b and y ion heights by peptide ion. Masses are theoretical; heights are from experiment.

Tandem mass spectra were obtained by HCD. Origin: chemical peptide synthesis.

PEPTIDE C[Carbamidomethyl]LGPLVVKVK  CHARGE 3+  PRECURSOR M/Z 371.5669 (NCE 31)
	(147.1128 306) <y1>
	(237.1759 30) <y4^2>
	(246.1812 544) <y2>
	(274.1220 207) <b2>
	(331.1435 665) <b3>
	(374.2762 458) <y3>
	(391.7786 200) <y7^2>
	(420.2893 166) <y8^2>
	(428.1962 170) <b4>
	(473.3446 999) <y4>
	(541.2803 223) <b5>
	(572.4130 664) <y5>
	(685.4971 379) <y6>
	(839.5713 40) <y8>

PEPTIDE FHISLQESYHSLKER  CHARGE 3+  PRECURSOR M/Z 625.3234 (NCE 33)
	(175.1190 377) <y1>
	(243.1290 76) <b4^2>
	(285.1346 999) <b2>
	(304.1616 74) <y2>
	(385.2194 131) <y6^2>
	(398.2187 212) <b3>
	(432.2565 81) <y3>
	(510.2671 77) <y8^2>
	(545.3406 92) <y4>
	(632.3726 405) <y5>
	(638.8177 96) <y10^2>
	(695.3597 98) <y11^2>
	(738.8757 610) <y12^2>
	(769.4315 255) <y6>
	(795.4177 670) <y13^2>
	(1148.5695 163) <y9>

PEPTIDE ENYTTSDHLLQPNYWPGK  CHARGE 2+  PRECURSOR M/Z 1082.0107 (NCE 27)
	(147.1128 48) <y1>
	(204.1343 71) <y2>
	(244.0928 52) <b2>
	(301.1870 999) <y3>
	(407.1561 18) <b3>
	(487.2664 167) <y4>
	(508.2038 20) <b4>
	(650.3297 16) <y5>
	(757.3495 16) <b13^2>
	(828.4125 17) <y14^2>
	(838.8812 67) <b14^2>
	(861.4254 415) <y7>
	(878.9363 49) <y15^2>
	(931.9208 23) <b15^2>
	(948.3694 93) <b8>
	(960.4680 70) <y16^2>
	(980.4472 18) <b16^2>
	(989.4839 89) <y8>
	(1017.4894 23) <y17^2>
	(1061.4534 124) <b9>
	(1102.5680 75) <y9>
	(1174.5375 162) <b10>
	(1215.6521 55) <y10>
	(1302.5961 429) <b11>
	(1352.7109 84) <y11>
	(1467.7379 28) <y12>
	(1513.6918 25) <b13>
	(1554.7699 46) <y13>
	(1655.8176 22) <y14>
	(1676.7551 112) <b14>
	(1862.8344 282) <b15>

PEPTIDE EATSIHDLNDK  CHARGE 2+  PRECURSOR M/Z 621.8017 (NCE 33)
	(147.1128 233) <y1>
	(201.0870 261) <b2>
	(262.1397 230) <y2>
	(302.1347 72) <b3>
	(371.1799 208) <y6^2>
	(376.1827 177) <y3>
	(389.1667 69) <b4>
	(427.7220 114) <y7^2>
	(471.2380 199) <y8^2>
	(489.2667 307) <y4>
	(502.2508 7) <b5>
	(521.7618 382) <y9^2>
	(557.2804 147) <y10^2>
	(604.2937 577) <y5>
	(639.3097 59) <b6>
	(741.3526 999) <y6>
	(754.3366 85) <b7>
	(854.4366 243) <y7>
	(867.4207 48) <b8>
	(941.4687 322) <y8>
	(981.4636 30) <b9>
	(1042.5164 252) <y9>
	(1096.4906 64) <b10>
	(1113.5535 23) <y10>

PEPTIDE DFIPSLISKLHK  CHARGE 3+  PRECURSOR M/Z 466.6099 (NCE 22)
	(147.1128 8) <y1>
	(263.1026 247) <b2>
	(284.1717 4) <y2>
	(306.6950 1) <y5^2>
	(363.2371 1) <y6^2>
	(376.1867 48) <b3>
	(397.2558 2) <y3>
	(419.7791 5) <y7^2>
	(463.2951 13) <y8^2>
	(511.8215 999) <y9^2>
	(525.3508 3) <y4>
	(568.3635 421) <y10^2>
	(612.3828 14) <y5>
	(641.8977 4) <y11^2>
	(673.3555 1) <b6>
	(725.4669 9) <y6>
	(838.5509 5) <y7>
	(925.5829 7) <y8>

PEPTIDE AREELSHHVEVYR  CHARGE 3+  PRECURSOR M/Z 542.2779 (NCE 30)
	(175.1190 187) <y1>
	(338.1823 38) <y2>
	(401.7140 999) <y6^2>
	(412.2065 119) <b7^2>
	(437.2507 73) <y3>
	(470.2434 158) <y7^2>
	(480.7359 534) <b8^2>
	(486.2307 71) <b4>
	(530.2701 295) <b9^2>
	(566.2933 565) <y4>
	(570.3015 58) <y9^2>
	(594.7914 145) <b10^2>
	(599.3148 76) <b5>
	(634.8228 29) <y10^2>
	(644.3256 106) <b11^2>
	(665.3617 935) <y5>
	(686.3468 212) <b6>
	(699.3441 61) <y11^2>
	(777.3946 27) <y12^2>
	(802.4206 293) <y6>
	(823.4057 908) <b7>

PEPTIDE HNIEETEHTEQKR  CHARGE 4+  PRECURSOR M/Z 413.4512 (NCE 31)
	(175.1190 345) <y1>
	(216.1399 112) <y3^2>
	(252.1091 999) <b2>
	(331.1850 137) <y5^2>
	(365.1932 876) <b3>
	(399.7145 658) <y6^2>
	(431.2725 320) <y3>
	(464.2358 207) <y7^2>
	(494.2358 483) <b4>
	(514.7596 606) <y8^2>
	(579.2809 575) <y9^2>
	(643.8022 232) <y10^2>
	(661.3628 352) <y5>
	(798.4217 208) <y6>

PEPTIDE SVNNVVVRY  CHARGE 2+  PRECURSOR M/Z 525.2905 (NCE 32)
	(182.0812 17) <y1>
	(187.1077 259) <b2>
	(301.1506 67) <b3>
	(318.1974 5) <y5^2>
	(338.1823 196) <y2>
	(415.1936 86) <b4>
	(432.2403 12) <y7^2>
	(437.2507 301) <y3>
	(514.2620 75) <b5>
	(536.3191 978) <y4>
	(613.3304 7) <b6>
	(635.3875 327) <y5>
	(749.4304 338) <y6>
	(863.4734 999) <y7>
	(868.4999 12) <b8>

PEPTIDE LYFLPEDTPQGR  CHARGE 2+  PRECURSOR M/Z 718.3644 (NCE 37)
	(175.1190 43) <y1>
	(232.1404 24) <y2>
	(277.1547 999) <b2>
	(360.1990 8) <y3>
	(424.2231 170) <b3>
	(450.2145 120) <y8^2>
	(457.2518 150) <y4>
	(506.7565 7) <y9^2>
	(537.3071 5) <b4>
	(558.2994 470) <y5>
	(673.3264 130) <y6>
	(802.3690 75) <y7>
	(899.4218 680) <y8>
	(1012.5058 75) <y9>
	(1159.5742 73) <y10>
	(1322.6376 5) <y11>

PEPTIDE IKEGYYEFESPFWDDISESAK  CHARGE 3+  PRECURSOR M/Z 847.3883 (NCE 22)
	(147.1128 23) <y1>
	(218.1499 12) <y2>
	(242.1863 47) <b2>
	(305.1819 56) <y3>
	(371.2289 11) <b3>
	(434.2245 38) <y4>
	(521.2566 150) <y5>
	(525.7405 127) <y9^2>
	(580.2689 76) <b9^2>
	(591.3137 30) <b5>
	(599.2748 19) <y10^2>
	(623.7850 150) <b10^2>
	(634.3406 67) <y6>
	(647.8011 999) <y11^2>
	(672.3113 63) <b11^2>
	(691.3171 353) <y12^2>
	(745.8455 101) <b12^2>
	(749.3676 150) <y7>
	(754.3770 46) <b6>
	(755.8384 21) <y13^2>
	(829.3727 71) <y14^2>
	(838.8852 156) <b13^2>
	(864.3945 468) <y8>
	(883.4196 119) <b7>
	(893.8940 21) <y15^2>
	(896.3987 81) <b14^2>
	(953.9122 65) <b15^2>
	(1010.4542 29) <b16^2>
	(1030.4880 59) <b8>
	(1050.4739 339) <y9>
	(1159.5306 125) <b9>
	(1197.5261 113) <b20^2>
	(1197.5422 113) <y10>
	(1246.5626 316) <b10>
	(1294.5950 211) <y11>
	(1381.6271 86) <y12>
	(1490.6838 84) <b12>
	(1510.6697 16) <y13>

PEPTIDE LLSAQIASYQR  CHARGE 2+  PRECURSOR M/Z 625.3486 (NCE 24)
	(175.1190 74) <y1>
	(227.1754 635) <b2>
	(303.1775 76) <y2>
	(312.6586 4) <y5^2>
	(314.2074 191) <b3>
	(385.2445 69) <b4>
	(433.2299 87) <y7^2>
	(466.2408 128) <y3>
	(468.7485 31) <y8^2>
	(512.2645 150) <y9^2>
	(513.3031 239) <b5>
	(553.2729 444) <y4>
	(568.8066 114) <y10^2>
	(624.3100 999) <y5>
	(626.3872 185) <b6>
	(697.4243 75) <b7>
	(737.3940 555) <y6>
	(784.4564 18) <b8>
	(865.4526 401) <y7>
	(936.4897 212) <y8>
	(947.5197 9) <b9>
	(1023.5218 971) <y9>
	(1075.5782 11) <b10>
	(1136.6058 35) <y10>

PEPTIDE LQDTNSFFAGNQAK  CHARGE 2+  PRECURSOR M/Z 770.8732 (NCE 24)
	(147.1128 74) <y1>
	(218.1499 108) <y2>
	(242.1499 783) <b2>
	(346.2085 66) <y3>
	(357.1768 259) <b3>
	(368.1928 3) <y7^2>
	(458.2245 120) <b4>
	(460.2514 74) <y4>
	(517.2729 406) <y5>
	(542.2645 4) <y10^2>
	(572.2675 83) <b5>
	(588.3100 454) <y6>
	(592.7884 5) <y11^2>
	(650.3018 21) <y12^2>
	(659.2995 88) <b6>
	(714.3311 185) <y13^2>
	(735.3784 577) <y7>
	(806.3679 56) <b7>
	(882.4468 370) <y8>
	(953.4363 45) <b8>
	(969.4789 386) <y9>
	(1024.4734 43) <b9>
	(1081.4949 11) <b10>
	(1083.5217 307) <y10>
	(1184.5695 267) <y11>
	(1195.5378 19) <b11>
	(1299.5964 999) <y12>
	(1323.5964 23) <b12>
	(1394.6335 25) <b13>
	(1427.6550 11) <y13>

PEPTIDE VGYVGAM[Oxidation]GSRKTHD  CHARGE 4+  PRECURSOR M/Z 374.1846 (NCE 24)
	(134.0448 20) <y1>
	(157.0972 64) <b2>
	(271.1037 64) <y2>
	(316.4836 32) <y8^3>
	(320.1605 117) <b3>
	(340.1627 57) <y9^3>
	(359.1698 48) <y10^3>
	(372.1514 16) <y3>
	(372.1934 12) <y6^2>
	(392.1926 124) <y11^3>
	(400.7041 343) <y7^2>
	(419.2289 37) <b4>
	(446.5471 20) <y12^3>
	(465.5542 26) <y13^3>
	(474.2218 478) <y8^2>
	(476.2504 92) <b5>
	(497.7424 20) <b10^2>
	(500.2463 8) <y4>
	(509.7404 185) <y9^2>
	(538.2511 999) <y10^2>
	(547.2875 48) <b6>
	(587.7853 562) <y11^2>
	(743.3795 6) <y6>
	(800.4009 20) <y7>